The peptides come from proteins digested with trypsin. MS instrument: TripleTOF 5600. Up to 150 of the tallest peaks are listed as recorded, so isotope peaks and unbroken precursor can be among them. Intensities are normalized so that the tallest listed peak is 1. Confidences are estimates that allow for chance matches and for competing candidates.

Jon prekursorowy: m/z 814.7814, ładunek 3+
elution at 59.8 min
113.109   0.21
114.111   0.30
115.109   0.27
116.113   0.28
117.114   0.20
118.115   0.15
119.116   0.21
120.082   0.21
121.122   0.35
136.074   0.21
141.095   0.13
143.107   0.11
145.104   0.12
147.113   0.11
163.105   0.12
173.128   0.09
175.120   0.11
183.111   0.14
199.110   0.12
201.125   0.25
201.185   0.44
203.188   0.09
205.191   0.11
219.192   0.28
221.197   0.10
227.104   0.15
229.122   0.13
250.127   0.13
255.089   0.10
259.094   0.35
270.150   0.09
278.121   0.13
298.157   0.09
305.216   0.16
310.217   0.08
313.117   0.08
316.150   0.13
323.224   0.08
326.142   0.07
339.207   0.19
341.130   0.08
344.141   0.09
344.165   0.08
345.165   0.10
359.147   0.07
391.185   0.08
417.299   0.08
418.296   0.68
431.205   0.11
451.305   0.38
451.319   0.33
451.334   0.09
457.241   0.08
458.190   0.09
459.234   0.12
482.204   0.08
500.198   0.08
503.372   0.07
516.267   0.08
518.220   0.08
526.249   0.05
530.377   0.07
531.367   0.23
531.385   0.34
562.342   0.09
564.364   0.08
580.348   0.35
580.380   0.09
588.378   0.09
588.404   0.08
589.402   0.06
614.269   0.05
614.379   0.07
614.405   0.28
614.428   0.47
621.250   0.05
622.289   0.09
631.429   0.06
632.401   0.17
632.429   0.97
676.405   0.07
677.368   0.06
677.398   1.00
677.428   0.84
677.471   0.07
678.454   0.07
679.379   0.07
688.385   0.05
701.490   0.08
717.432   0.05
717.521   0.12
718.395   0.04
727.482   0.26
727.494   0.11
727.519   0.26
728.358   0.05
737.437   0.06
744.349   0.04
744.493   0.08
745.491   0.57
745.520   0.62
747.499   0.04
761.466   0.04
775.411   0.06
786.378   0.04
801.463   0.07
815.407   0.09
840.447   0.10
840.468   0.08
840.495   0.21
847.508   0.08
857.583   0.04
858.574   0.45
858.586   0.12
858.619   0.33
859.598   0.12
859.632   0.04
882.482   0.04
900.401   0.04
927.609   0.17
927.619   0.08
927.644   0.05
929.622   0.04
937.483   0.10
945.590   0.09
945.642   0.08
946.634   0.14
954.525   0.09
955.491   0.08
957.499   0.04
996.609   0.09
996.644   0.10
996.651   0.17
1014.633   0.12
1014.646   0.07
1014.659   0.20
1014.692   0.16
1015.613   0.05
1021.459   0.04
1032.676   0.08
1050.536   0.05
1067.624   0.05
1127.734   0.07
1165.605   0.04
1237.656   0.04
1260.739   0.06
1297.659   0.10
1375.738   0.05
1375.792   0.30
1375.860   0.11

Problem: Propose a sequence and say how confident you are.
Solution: (+304.21)-LLTIISSIDDLNYPEK(+304.21)
Est. probability: 0.99

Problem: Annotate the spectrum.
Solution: b3+ (632.429); y3+ (677.428); b1+ (418.296); b4+ (745.520); b3-H2O+ (614.428); y2+ (580.348); reporter ion (121.122); b2+ (531.385); y1+ (451.319); b10+ (1375.792); reporter ion (114.111); reporter ion (116.113); reporter ion (115.109); reporter ion (119.116); reporter ion (113.109); Y immonium (136.074); reporter ion (117.114); y3++ (339.207); whole tag (305.216); reporter ion (118.115); SID internal (316.150); a4+ (717.521); b5+ isotope (859.598); b5+ (858.586); b4-H2O+ (727.494); y5-NH3+ (937.483); y12-H2O++ (840.447); y8+ (1297.659); y2-H2O+ (562.342); IDD internal (344.141); DDLN internal (458.190); y5+ (954.525); y4+ (840.468); b6-H2O+ (927.619); b6+ (945.642); b7+ (1032.676); b7-H2O+ (1014.646); b8-H2O+ (1127.734); a2+ (503.372); b9+ (1260.739); y6+ (1067.624); y7-NH3+ (1165.605)

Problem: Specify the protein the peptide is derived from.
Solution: CRAL-TRIO domain-containing protein (Ahy_B04g069686, A0A444ZDA0), residues 171 to 186 (other genes whose proteins hold it: 3).